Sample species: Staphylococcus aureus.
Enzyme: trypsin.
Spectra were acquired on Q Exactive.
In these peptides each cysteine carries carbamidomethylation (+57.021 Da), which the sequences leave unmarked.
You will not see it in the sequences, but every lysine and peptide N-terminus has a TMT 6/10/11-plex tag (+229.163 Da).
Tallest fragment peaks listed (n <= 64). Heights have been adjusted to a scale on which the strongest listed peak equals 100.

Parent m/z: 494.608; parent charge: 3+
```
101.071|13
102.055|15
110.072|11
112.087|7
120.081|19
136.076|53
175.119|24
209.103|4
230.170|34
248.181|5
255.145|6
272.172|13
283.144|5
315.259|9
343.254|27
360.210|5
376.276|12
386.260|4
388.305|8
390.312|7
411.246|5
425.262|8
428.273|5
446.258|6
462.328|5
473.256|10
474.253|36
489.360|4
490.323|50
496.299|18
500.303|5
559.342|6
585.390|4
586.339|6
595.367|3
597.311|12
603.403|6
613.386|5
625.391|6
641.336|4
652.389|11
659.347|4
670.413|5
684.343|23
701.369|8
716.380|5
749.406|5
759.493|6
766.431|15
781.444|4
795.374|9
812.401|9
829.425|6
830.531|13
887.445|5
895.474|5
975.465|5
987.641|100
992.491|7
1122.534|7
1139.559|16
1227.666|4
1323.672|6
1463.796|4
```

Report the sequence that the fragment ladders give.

The 3+ precursor ion, m/z 494.608, has neutral mass 1480.802 Da.

For the y series, read from the C-terminus and start from water plus a proton (19.018):
y1 175.119: +156.101 = R
y2 272.172: +97.053 = P
y3 428.273: +156.101 = R
y(n) 701.369: +273.096 = tentatively C(+57.02) + L/I, or S + W, order unknown
y(n) 829.425: +128.056 = Q
y(n) 992.491: +163.066 = Y
y(n) 1139.559: +147.068 = F
From the last y ion up to MH+: 342.25 = L/I with the terminal +229.16

Reading the b ions from the N-terminus, with a proton (1.007) as the start:
b1 343.254: +342.247 = L/I with the terminal +229.16
b2 490.323: +147.069 = F
b4 781.444: +291.121 = tentatively Q + Y, order unknown

The steps fix LFYQ(273.096 Da)RPR, where a mass stands for residues that they leave open. Any L could be I.

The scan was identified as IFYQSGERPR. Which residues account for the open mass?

The gap of 273.096 is SGE, calculated 273.096.
Its calculated mass is 1480.799 Da, and the precursor gives 1480.802.

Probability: 0.99
Labelled peaks:
imm. Q	101.071
imm. E	102.055
imm. R-NH3	112.087
imm. F	120.081
imm. Y	136.076
y1	175.119
intact tag	230.170
y2-NH3	255.145
y2	272.172
a1	315.259
b1	343.254
y3-NH3	411.246
y3	428.273
a2	462.328
b2	490.323
y5-NH3	597.311
a3	625.391
y6-NH3	684.343
y6	701.369
b4	781.444
y7-NH3	812.401
y7	829.425
y8-NH3	975.465
y8	992.491
y9-NH3	1122.534
y9	1139.559